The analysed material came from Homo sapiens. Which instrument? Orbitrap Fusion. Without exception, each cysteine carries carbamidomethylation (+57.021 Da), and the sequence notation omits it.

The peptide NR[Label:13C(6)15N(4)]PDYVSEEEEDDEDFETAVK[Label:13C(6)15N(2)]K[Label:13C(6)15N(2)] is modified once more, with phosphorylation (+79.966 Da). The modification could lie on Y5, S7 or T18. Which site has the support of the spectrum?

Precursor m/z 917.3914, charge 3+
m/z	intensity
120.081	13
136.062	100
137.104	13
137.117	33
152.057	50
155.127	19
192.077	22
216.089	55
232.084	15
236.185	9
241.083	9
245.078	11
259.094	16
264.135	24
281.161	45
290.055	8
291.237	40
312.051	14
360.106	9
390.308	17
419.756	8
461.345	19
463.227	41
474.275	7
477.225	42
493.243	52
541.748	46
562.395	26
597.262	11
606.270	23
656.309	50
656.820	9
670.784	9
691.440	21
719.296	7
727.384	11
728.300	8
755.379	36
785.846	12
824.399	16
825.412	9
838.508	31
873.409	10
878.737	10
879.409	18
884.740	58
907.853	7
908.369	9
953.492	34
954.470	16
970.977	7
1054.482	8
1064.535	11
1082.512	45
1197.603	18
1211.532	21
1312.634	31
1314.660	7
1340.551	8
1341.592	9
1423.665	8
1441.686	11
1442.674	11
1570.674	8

It is S7, and not Y5, that fits b5 at 656.309 and b6 at 755.379. Judged by y5 at 562.395, y7 at 838.508 and y11 at 1312.634, the fit is to S7 and not to T18. NR[Label:13C(6)15N(4)]PDYVS[Phospho]EEEEDDEDFETAVK[Label:13C(6)15N(2)]K[Label:13C(6)15N(2)], modified at S7.

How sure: high, 99%
Annotated peaks:
155.127 → y1
291.237 → y2
390.308 → y3
461.345 → y4
562.395 → y5
691.440 → y6
838.508 → y7
419.756 → y7^2
1197.603 → y10
1312.634 → y11
656.820 → y11^2
1441.686 → y12
281.161 → b2
493.243 → b4
656.309 → b5
755.379 → b6
137.117 → y1-H2O
1423.665 → y12-H2O
264.135 → b2-NH3
824.399 → b7-H3PO4
477.225 → b8-H3PO4^2
541.748 → b9-H3PO4^2
1211.532 → b10-H3PO4
606.270 → b10-H3PO4^2
670.784 → b11-H3PO4^2
728.300 → b12-H3PO4^2
907.853 → b15-H3PO4^2
727.384 → a6
884.740 → p-H3PO4^3
236.185 → int VK[Label:13C(6)15N(2)]
241.083 → int EE-H2O
245.078 → int ED
259.094 → int EE
360.106 → int EDD
120.081 → immonium F
825.412 → b7-H3PO4 iso1
908.369 → b15-H3PO4^2 iso1
1442.674 → y12 iso1